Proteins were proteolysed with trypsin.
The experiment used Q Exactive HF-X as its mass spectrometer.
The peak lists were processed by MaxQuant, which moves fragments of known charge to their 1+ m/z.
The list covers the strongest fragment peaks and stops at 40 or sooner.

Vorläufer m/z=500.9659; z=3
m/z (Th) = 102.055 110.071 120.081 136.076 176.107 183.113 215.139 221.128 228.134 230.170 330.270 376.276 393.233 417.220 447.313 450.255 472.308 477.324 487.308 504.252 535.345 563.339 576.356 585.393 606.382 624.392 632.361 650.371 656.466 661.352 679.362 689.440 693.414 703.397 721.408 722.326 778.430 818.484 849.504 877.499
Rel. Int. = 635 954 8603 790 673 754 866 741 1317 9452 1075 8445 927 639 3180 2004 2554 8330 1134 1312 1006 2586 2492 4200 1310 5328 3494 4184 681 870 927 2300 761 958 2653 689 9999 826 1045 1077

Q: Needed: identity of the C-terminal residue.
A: Lysine, written K.

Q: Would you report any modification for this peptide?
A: Reportable modification: yes; a TMT 6/10/11-plex tag on the N-terminus and a TMT 6/10/11-plex tag on K10.

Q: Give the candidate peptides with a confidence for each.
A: [TMT6plex]-YGLSAGVFTK[TMT6plex], 99%

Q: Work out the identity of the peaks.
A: {"376.276": "y1", "477.324": "y2", "624.392": "y3", "393.233": "b1", "450.255": "b2", "563.339": "b3", "650.371": "b4", "721.408": "b5", "778.430": "b6", "877.499": "b7", "606.382": "y3-H2O", "632.361": "b4-H2O", "703.397": "b5-H2O", "535.345": "a3", "693.414": "a5", "849.504": "a7", "228.134": "int(AGV)", "120.081": "immonium F", "136.076": "immonium Y", "230.170": "whole tag"}